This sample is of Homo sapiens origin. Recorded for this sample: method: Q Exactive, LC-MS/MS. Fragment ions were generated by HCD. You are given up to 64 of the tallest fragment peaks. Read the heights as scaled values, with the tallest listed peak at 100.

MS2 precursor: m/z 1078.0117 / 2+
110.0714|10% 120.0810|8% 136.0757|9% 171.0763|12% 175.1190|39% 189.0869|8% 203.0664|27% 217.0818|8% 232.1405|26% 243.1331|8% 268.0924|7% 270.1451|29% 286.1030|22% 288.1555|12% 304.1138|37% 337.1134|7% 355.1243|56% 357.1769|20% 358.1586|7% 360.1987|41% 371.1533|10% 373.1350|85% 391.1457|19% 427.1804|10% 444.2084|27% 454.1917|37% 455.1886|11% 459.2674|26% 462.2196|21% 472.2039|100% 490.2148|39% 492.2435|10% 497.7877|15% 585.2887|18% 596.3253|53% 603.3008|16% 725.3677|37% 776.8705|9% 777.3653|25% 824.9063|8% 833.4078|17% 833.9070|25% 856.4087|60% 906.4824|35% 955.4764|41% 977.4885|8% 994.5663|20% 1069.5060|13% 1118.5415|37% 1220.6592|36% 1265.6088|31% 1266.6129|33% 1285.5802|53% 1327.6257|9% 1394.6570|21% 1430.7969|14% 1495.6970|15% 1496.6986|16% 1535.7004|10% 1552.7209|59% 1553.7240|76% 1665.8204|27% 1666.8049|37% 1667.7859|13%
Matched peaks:
| m/z | ion |
|---|---|
| 175.1190 | y1 |
| 232.1405 | y2 |
| 360.1987 | y3 |
| 459.2674 | y4 |
| 596.3253 | y5 |
| 725.3677 | y6 |
| 856.4087 | y7 |
| 955.4764 | y8 |
| 1118.5415 | y9 |
| 1265.6088 | y10 |
| 1394.6570 | y11 |
| 1495.6970 | y12 |
| 1552.7209 | y13 |
| 776.8705 | y13 2+ |
| 833.4078 | y14 2+ |
| 203.0664 | b2 |
| 304.1138 | b3 |
| 391.1457 | b4 |
| 490.2148 | b5 |
| 603.3008 | b6 |
| 1535.7004 | y13-NH3 |
| 286.1030 | b3-H2O |
| 373.1350 | b4-H2O |
| 472.2039 | b5-H2O |
| 585.2887 | b6-H2O |
| 462.2196 | a5 |
| 1069.5060 | precursor-NH3 2+ |
| 171.0763 | int TS-H2O |
| 189.0869 | int TS |
| 217.0818 | int DT |
| 270.1451 | int TSV-H2O |
| 288.1555 | int TSV |
| 110.0714 | imm H |
| 120.0810 | imm F |
| 136.0757 | imm Y |
| 833.9070 | y14 2+ isotope |
| 1266.6129 | y10 isotope |
| 1496.6986 | y12 isotope |
| 1553.7240 | y13 isotope |
Call: SDTSVIGTEFYVMEHVQGR, 99%
PTMs: none; Formula: C93H143N25O32S; Share of listed intensity explained: 69%; Species: Homo sapiens